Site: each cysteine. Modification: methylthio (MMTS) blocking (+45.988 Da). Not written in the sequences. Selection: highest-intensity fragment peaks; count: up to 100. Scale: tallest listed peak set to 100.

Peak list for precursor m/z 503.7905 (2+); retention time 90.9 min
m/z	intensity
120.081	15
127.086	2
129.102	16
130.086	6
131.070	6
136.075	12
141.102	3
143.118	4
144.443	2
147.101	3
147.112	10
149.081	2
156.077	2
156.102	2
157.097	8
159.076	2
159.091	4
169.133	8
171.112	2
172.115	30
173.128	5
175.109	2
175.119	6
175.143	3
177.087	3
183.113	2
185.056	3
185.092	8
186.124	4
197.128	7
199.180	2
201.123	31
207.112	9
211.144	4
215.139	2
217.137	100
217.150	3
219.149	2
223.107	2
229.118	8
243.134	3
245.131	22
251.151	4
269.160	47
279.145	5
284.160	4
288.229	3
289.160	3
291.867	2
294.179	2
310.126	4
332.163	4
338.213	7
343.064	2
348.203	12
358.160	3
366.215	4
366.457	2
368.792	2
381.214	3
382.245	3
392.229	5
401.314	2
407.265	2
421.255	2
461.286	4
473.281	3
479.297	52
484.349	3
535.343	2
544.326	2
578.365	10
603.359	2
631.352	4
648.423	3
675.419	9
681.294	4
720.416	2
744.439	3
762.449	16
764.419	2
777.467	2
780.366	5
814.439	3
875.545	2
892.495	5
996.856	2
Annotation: 217.137 is a2, 479.297 is y4, 269.160 is y2, 201.123 is internal-IS, 245.131 is b2, 762.449 is y7, 348.203 is internal-PIH, 578.365 is y5, 675.419 is y6, 157.097 is internal-SP-CO, 185.092 is internal-SP, 169.133 is internal-PV-CO, 197.128 is internal-PV, 338.213 is y6^2, 173.128 is internal-IS-CO, 251.151 is y2-H2O, 284.160 is internal-SPV, 461.286 is y4-H2O, 332.163 is b3, 211.144 is internal-PI, 381.214 is internal-SPVP, 744.439 is y7-H2O, 382.245 is y3, 183.113 is internal-IS-H2O, 544.326 is internal-PVPIH, 720.416 is b7-H2O, 407.265 is internal-PVPI, 294.179 is internal-PVP
Peptide candidates:
- MISPVPIHL [99%]
Modified residues: none
Elemental formula: C47H79N11O11S
Monoisotopic mass: 1005.5681 Da
Precursor mass error: -1.7 ppm
Bonds covered: 6 of 8
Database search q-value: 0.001
Neutral mass: 1005.566 Da
Peptide ends: one end was not made by the enzyme
Stretches of unproven order: M1-I2, H8-L9

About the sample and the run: The sample material stems from Marchantia polymorpha. The sample was digested using trypsin. Instrument: Orbitrap Exploris 480 (fragmentation by HCD).